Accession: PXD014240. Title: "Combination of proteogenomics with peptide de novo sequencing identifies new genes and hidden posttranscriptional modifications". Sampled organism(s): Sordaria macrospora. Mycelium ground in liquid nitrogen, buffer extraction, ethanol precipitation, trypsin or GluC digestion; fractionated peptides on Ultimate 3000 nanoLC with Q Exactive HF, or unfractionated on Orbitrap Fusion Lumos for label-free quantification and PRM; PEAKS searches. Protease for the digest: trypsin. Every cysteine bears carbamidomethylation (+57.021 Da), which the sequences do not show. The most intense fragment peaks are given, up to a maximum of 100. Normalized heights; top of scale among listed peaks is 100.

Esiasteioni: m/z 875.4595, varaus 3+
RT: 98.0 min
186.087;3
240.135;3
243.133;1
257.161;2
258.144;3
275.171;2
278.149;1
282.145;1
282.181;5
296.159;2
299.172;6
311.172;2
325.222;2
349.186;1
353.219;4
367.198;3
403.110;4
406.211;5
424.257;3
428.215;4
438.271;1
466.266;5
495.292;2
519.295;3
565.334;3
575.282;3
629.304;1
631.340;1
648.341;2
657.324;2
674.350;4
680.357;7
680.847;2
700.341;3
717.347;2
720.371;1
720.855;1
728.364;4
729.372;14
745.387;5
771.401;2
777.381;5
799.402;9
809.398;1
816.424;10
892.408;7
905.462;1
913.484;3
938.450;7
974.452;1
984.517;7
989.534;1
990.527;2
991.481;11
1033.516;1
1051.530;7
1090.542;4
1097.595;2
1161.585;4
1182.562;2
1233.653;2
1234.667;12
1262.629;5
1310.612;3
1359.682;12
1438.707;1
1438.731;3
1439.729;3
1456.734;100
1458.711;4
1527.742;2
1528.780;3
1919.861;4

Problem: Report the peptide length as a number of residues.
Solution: A total of 25 residues.

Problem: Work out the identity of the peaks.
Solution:
275.171: y2
406.211: y3
519.295: y4
648.341: y5
777.381: y6
892.408: y7
991.481: y8
1090.542: y9
1161.585: y10
1262.629: y11
1359.682: y12
1456.734: y13
186.087: b2
299.172: b3
428.215: b4
575.282: b5
674.350: b6
745.387: b7
816.424: b8
913.484: b9
984.517: b10
1097.595: b11
257.161: y2-H2O
258.144: y2-NH3
974.452: y8-NH3
1438.731: y13-H2O
282.145: b3-NH3
657.324: b6-NH3
728.364: b7-NH3
799.402: b8-NH3
240.135: int(AAP)
243.133: int(LE)
278.149: int(PPT-H2O)
282.181: int(PAL)
296.159: int(PPT)
311.172: int(AAPA)
353.219: int(APAL)
367.198: int(APPT)
466.266: int(PPTAV)
565.334: int(PPTAVV)
1439.729: y13-H2O M+1

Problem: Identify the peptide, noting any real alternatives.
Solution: NALEFVAAPALAPPTAVVDEELMQK (0.99)

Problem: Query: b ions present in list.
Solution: b2, b3, b4, b5, b6, b7, b8, b9, b10 and b11.

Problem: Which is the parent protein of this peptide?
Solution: GTP-binding nuclear protein (SMACR_04844, A0A8S8ZV73), residues 167 to 191 (shared; other genes: 1).